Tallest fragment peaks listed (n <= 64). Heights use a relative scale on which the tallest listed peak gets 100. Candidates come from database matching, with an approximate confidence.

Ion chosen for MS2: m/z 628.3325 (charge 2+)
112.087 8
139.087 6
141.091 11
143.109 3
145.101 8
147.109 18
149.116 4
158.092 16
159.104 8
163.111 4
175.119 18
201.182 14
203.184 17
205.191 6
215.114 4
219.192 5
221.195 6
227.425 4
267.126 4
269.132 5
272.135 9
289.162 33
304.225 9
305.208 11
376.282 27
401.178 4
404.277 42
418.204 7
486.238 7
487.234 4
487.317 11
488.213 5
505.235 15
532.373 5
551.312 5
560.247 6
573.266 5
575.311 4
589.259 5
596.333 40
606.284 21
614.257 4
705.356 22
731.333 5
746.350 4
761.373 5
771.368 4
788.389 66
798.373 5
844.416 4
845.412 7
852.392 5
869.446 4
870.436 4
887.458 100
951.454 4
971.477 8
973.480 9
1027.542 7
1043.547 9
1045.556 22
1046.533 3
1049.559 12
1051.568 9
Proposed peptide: (+304.21)-VM(+15.99)VTSEGGR (99%)
Matched intensity: 48%
Order not shown by the fragments: none
Peak annotations: 112.087 is immonium R-NH3, 158.092 is y1-NH3, 175.119 is y1, 215.114 is y2-NH3, 272.135 is y3-NH3, 289.162 is y3, 376.282 is a1, 401.178 is y4-NH3, 404.277 is b1, 418.204 is y4, 487.234 is y5-H2O, 487.317 is b2-CH4SO, 488.213 is y5-NH3, 505.235 is y5, 551.312 is b2, 589.259 is y6-NH3, 596.333 is precursor-CH4SO 2+, 606.284 is y6, 705.356 is y7, 788.389 is y8-CH4SO, 852.392 is y8

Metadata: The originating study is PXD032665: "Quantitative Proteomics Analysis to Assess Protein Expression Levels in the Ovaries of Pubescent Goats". Sampled organism(s): Capra hircus. Conditions of this sample: strain: Anhui white goat; material: ovary; itraq mix: prepubertal and pubertal ovaries. Enzymatic digestion was performed using trypsin. The peptides were measured on Q Exactive HF.